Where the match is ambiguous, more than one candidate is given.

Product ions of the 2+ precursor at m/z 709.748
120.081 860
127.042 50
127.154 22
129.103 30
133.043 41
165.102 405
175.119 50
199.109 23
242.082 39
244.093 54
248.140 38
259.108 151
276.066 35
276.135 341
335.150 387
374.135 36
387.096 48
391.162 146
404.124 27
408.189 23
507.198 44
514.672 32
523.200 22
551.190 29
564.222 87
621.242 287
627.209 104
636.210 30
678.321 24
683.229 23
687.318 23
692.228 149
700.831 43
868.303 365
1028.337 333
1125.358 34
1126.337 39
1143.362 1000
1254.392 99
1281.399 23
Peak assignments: 120.081: F immonium, 133.043: C(cam) immonium, 175.119: y1, 244.093: internal-QD, 248.140: a2, 259.108: b2-NH3, 276.066: internal-DC(+57.02), 276.135: b2, 335.150: y2, 374.135: b3-NH3, 391.162: b3, 404.124: internal-QDC(+57.02), 507.198: y4, 514.672: y9++, 523.200: a4, 551.190: b4, 564.222: y5, 621.242: y6, 627.209: y11-H2O++, 636.210: y11++, 868.303: y8, 1028.337: y9, 1125.358: y10-H2O, 1126.337: y10-NH3, 1143.362: y10, 1254.392: y11-NH3
Top hit: FQDC(+57.02)C(+57.02)SGGGDC(+57.02)R
Confidence: confident, 99%
Modifications: carbamidomethylation on C4, carbamidomethylation on C5 and carbamidomethylation on C11
Elemental formula: C52H79N19O22S3
Monoisotopic mass: 1417.4809 Da
Intensity explained: 83%
Backbone bonds with an ion: 9 of 11
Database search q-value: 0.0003
Source protein: Torsin-3A (Tor3a, Q9ER38)
Species: Mus musculus
Observed mass: 1417.481 Da

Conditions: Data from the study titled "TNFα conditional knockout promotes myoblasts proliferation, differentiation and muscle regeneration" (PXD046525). Species sampled: Mus musculus. Experimental condition: material: primary myoblasts; genotype: floxed control (Tnf flox); time: 2 days differentiation; extract: cytoplasmic protein fraction. The proteins were cleaved with trypsin. MS2 spectra: HCD, acquired on Orbitrap Exploris 480.